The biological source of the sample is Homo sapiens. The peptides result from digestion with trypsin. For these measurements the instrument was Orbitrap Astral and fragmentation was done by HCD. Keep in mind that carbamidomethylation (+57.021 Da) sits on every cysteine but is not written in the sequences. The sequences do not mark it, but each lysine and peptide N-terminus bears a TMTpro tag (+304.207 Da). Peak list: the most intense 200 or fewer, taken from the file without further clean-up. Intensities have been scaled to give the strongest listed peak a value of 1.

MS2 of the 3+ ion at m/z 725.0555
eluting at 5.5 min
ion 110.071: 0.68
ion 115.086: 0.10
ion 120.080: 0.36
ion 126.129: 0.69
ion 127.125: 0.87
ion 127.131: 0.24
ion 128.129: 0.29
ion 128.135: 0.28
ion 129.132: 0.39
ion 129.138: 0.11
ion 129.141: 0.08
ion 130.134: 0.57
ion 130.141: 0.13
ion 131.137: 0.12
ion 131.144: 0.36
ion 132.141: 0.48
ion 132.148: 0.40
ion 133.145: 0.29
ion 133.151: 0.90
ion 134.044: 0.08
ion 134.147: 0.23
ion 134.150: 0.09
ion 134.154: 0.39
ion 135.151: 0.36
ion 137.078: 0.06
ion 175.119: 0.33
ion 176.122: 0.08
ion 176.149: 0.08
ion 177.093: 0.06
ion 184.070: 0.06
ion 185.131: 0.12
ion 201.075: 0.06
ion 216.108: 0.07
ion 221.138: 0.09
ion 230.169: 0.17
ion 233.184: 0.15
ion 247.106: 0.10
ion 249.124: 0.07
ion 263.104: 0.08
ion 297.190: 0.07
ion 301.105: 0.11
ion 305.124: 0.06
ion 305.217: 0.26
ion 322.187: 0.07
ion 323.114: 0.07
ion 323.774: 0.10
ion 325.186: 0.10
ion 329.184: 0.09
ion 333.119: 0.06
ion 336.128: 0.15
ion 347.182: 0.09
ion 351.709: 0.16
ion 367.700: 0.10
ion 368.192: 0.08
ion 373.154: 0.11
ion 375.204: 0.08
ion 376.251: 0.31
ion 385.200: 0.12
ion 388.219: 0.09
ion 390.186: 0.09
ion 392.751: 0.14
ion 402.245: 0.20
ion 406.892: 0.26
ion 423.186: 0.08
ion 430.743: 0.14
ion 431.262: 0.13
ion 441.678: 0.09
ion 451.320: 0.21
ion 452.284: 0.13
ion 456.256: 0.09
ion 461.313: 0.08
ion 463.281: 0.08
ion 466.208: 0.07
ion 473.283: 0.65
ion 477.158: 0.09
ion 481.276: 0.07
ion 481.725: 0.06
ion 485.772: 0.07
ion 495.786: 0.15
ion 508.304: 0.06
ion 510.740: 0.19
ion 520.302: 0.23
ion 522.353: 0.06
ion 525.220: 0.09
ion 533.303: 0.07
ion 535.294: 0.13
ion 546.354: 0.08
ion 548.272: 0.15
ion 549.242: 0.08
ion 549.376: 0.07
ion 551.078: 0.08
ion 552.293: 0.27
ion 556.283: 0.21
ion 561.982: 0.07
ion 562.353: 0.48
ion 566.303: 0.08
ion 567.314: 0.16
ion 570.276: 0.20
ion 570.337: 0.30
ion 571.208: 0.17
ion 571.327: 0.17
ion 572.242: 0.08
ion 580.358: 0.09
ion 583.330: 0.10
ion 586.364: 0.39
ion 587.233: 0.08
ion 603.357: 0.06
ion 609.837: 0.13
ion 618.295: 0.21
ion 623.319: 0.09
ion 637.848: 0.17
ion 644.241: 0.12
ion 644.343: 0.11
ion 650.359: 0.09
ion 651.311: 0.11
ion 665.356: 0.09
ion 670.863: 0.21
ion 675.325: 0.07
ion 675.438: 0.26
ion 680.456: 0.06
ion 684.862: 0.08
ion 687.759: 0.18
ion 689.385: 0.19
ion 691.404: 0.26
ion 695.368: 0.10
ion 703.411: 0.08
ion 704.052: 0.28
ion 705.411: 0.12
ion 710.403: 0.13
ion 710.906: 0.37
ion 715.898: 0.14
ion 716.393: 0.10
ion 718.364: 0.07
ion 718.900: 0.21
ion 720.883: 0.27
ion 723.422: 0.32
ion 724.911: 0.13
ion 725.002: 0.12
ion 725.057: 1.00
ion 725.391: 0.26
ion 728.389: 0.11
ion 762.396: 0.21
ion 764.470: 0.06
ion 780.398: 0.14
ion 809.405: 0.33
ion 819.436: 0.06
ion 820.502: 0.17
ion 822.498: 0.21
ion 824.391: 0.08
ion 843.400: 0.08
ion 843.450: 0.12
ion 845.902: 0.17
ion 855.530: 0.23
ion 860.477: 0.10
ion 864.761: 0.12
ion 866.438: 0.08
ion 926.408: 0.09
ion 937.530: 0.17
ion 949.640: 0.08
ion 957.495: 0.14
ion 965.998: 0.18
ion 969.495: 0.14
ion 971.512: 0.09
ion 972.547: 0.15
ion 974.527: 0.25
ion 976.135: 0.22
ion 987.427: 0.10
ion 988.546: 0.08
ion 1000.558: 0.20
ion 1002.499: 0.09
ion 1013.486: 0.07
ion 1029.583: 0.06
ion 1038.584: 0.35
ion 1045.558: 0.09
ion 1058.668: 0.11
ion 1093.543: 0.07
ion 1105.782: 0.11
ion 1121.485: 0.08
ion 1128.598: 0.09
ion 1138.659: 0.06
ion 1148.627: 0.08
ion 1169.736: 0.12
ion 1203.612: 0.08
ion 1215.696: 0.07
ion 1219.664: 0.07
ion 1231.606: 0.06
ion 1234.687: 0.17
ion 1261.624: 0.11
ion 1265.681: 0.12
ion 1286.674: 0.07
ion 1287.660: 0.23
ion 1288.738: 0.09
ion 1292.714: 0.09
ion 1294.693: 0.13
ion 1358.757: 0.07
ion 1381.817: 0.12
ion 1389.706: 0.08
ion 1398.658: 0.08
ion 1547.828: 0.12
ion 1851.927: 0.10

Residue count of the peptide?
16 residues in total.

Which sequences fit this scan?
#1 ASVLFDTM(+15.99)QHHLALNR (firm, 99%)

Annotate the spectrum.
110.071: immonium H | 120.080: immonium F | 126.129: tag reporter | 127.125: tag reporter | 127.131: tag reporter | 128.129: tag reporter | 128.135: tag reporter | 129.132: tag reporter | 129.138: tag reporter | 129.141: tag reporter | 130.134: tag reporter | 130.141: tag reporter | 131.137: tag reporter | 131.144: tag reporter | 132.141: tag reporter | 132.148: tag reporter | 133.145: tag reporter | 133.151: tag reporter | 134.147: tag reporter | 134.150: tag reporter | 134.154: tag reporter | 135.151: tag reporter | 175.119: y1 | 176.122: y1 iso1 | 322.187: internal HLA | 376.251: b1 | 402.245: y3 | 430.743: y7^2 | 456.256: y4-NH3 | 463.281: b2 | 473.283: y4 | 562.353: b3 | 586.364: y5 | 675.438: b4 | 723.422: y6 | 725.057: precursor^3 | 725.391: precursor^3 iso1 | 822.498: b5 | 843.450: y7-NH3 | 860.477: y7 | 937.530: b6 | 971.512: y8-NH3 | 988.546: y8 | 1038.584: b7 | 1287.660: y11-CH4SO

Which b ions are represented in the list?
b1, b2, b3, b4, b5, b6 and b7.